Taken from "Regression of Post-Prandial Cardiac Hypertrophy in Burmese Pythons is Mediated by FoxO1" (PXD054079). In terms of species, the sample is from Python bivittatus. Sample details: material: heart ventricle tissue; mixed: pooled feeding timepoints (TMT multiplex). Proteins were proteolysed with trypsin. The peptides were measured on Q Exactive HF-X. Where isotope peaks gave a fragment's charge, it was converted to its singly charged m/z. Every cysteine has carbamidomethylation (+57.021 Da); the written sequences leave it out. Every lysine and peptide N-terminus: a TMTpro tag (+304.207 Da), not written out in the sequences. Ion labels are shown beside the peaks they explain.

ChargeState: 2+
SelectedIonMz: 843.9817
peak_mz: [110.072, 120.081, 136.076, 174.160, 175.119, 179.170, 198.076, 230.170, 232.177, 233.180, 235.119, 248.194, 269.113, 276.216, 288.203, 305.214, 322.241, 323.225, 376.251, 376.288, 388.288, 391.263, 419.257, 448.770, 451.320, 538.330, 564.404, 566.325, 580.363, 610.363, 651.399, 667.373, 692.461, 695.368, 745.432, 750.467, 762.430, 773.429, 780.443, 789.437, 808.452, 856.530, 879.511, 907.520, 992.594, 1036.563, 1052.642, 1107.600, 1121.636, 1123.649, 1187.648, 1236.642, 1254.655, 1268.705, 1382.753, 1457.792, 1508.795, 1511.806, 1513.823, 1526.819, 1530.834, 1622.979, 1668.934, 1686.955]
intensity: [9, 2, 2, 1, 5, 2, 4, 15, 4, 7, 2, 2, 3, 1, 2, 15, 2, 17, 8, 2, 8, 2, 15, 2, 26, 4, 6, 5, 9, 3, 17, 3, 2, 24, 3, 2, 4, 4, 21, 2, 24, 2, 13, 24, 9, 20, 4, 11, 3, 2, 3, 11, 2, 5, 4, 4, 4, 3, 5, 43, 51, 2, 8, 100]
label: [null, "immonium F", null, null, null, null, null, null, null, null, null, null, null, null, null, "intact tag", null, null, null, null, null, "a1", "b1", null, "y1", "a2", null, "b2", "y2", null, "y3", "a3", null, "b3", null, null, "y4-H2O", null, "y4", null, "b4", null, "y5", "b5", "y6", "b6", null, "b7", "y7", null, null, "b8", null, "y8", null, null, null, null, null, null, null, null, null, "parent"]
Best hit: NFELVEAEK
Conf.: 99%
Other candidates: none
Share of listed intensity explained: 59% | Cleavages seen: 8 of 8 | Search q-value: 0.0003 | Protein's organism: Python bivittatus | Neutral mass: 1685.949 Da